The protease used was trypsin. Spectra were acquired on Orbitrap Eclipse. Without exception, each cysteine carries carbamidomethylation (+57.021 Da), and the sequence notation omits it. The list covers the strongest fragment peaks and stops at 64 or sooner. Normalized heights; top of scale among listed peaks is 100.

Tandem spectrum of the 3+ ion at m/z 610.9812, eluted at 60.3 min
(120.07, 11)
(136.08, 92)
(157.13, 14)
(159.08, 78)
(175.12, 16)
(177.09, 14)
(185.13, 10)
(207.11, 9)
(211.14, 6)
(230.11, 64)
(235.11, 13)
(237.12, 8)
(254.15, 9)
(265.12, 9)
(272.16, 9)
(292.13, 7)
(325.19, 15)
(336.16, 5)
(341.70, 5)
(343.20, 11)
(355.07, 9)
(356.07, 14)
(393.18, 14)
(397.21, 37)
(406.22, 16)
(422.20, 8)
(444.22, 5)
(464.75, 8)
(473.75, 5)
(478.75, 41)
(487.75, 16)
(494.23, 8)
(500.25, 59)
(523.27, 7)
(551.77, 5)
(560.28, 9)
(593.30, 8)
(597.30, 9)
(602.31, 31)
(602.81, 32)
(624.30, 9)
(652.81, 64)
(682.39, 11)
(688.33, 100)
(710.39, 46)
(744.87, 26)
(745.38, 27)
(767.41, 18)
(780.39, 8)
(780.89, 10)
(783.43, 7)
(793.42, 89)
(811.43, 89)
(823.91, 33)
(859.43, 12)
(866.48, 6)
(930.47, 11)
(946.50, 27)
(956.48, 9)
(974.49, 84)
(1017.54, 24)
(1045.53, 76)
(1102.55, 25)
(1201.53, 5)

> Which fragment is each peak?
  175.12 y1
  444.22 y4
  560.28 y9^2
  624.30 y11^2
  652.81 y12^2
  688.33 y13^2
  744.87 y14^2
  780.39 y15^2
  823.91 y16^2
  859.43 y17^2
  185.13 b2
  272.16 b3
  343.20 b4
  551.77 y9-17^2
  254.15 b3-18
  325.19 b4-18
  157.13 a2
  230.11 ASA internal
  136.08 imm(Y)
  745.38 y14^2 isotope
  780.89 y15^2 isotope

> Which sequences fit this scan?
LASAIAGGAPMYQRPGDR
Estimated confidence: 0.99
Likely also present: VREDPLTYAGT, charge 2, m/z 611.31; its peaks: y1 120.07, y2 177.09, b4 500.25, b5 597.30, b6 710.39, b7 811.43, b8 974.49, b9 1045.53